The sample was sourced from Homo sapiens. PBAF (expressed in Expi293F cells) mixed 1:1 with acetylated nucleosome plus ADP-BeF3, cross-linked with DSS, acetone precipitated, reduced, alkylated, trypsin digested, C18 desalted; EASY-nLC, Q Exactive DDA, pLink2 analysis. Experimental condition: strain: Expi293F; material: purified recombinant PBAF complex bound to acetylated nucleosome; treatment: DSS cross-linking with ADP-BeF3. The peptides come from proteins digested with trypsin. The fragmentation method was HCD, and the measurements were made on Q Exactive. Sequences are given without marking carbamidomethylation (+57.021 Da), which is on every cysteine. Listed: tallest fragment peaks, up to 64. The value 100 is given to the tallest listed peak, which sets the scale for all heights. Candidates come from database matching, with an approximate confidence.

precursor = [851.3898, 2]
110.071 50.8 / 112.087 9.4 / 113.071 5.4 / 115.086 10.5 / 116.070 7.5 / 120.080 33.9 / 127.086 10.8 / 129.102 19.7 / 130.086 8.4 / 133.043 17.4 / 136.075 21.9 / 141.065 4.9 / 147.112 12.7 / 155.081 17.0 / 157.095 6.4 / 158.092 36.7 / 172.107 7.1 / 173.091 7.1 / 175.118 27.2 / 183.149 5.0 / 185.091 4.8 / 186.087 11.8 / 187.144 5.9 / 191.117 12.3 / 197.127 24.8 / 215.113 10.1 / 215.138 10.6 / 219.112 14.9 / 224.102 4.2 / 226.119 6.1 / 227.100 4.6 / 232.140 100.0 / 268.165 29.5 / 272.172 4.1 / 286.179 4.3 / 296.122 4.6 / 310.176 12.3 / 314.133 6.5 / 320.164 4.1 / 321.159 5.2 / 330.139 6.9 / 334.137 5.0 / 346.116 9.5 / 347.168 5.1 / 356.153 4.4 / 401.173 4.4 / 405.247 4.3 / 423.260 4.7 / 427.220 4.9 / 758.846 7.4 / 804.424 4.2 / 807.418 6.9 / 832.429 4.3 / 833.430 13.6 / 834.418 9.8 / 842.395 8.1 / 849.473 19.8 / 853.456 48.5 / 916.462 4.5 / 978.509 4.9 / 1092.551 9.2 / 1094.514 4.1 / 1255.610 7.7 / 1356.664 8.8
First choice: NACTYNEPESLIYK - high
Modified residues: only the fixed ones; Calculated mass: 1700.7716 Da; Precursor mass error: -3.8 ppm; Intensity explained: 29%; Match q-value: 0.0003; Measured neutral mass: 1700.765 Da; Peptide ends: one end was not made by the enzyme
Peak identities:
y1: 147.112
y2: 310.176
y3: 423.260
y7: 849.473
y8: 978.509
y9: 1092.551
y10: 1255.610
y11: 1356.664
y12^2: 758.846
b2: 186.087
b3: 346.116
y1-H2O: 129.102
y1-NH3: 130.086
y3-H2O: 405.247
a2: 158.092
internal-PES-H2O: 296.122
internal-PES: 314.133
internal-PESL: 427.220
immonium C(cam): 133.043
immonium Y: 136.075